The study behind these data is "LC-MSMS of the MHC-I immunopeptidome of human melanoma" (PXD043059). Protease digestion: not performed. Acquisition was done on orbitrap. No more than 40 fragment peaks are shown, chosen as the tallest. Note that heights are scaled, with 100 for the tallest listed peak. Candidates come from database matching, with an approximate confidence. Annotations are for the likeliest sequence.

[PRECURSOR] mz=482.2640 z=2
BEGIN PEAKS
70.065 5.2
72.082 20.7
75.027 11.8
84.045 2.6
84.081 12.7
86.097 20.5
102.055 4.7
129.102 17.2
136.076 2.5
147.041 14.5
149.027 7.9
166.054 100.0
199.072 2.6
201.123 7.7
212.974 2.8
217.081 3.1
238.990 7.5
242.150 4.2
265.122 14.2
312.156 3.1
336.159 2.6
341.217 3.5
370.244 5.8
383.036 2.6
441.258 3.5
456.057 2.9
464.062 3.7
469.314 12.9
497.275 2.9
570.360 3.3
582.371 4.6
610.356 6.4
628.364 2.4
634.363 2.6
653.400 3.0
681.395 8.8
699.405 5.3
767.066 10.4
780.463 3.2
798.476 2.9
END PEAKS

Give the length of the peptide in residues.
9 residues long.

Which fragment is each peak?
72.082 -> imm. V, 84.045 -> imm. E-H2O, 84.081 -> imm. K-NH3, 86.097 -> imm. L/I, 102.055 -> a1, 166.054 -> y1, 199.072 -> b2-H2O, 201.123 -> y2-CH4SO, 217.081 -> b2, 242.150 -> int GIA, 265.122 -> y2, 312.156 -> b3-H2O, 336.159 -> y3, 341.217 -> int GIAV, 370.244 -> int KGIA, 497.275 -> b5-H2O, 570.360 -> y6-CH4SO, 610.356 -> b6-H2O, 628.364 -> b6, 634.363 -> y6, 681.395 -> b7-H2O, 699.405 -> b7, 780.463 -> b8-H2O, 798.476 -> b8

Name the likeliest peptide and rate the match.
ESIKGIAVM[Oxidation], probability 0.99

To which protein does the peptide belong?
Sideroflexin-4 (SFXN4, Q6P4A7), residues 220 to 228.

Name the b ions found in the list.
b2, b6, b7 and b8.

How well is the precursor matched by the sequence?
Theory gives m/z 482.2626; the error is then +2.9 ppm.

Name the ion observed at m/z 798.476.
The identity of the m/z 798.476 peak is b8: the first 8 residues (ESIKGIAV), charge 1+.